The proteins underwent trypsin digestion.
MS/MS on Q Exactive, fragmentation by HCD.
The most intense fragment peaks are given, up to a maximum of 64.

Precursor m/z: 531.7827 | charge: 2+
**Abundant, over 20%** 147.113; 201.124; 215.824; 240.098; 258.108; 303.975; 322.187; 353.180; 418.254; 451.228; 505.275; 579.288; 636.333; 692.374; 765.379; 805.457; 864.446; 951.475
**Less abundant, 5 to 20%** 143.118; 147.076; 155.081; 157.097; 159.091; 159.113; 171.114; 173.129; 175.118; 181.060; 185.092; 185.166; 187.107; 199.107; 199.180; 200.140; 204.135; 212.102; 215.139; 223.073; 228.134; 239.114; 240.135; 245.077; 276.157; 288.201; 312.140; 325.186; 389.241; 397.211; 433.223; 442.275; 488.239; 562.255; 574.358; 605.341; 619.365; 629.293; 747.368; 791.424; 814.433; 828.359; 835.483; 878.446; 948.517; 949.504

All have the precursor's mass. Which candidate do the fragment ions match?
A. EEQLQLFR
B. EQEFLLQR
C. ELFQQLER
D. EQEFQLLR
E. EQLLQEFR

E, peptide EQLLQEFR.

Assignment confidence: high
Matched peaks: 579.29: y4, 805.46: y6, 692.37: y5, 240.10: b2-H2O, 353.18: b3-H2O, 322.19: y2, 258.11: b2, 451.23: y3, 175.12: y1, 562.26: y4-NH3, 433.22: y3-H2O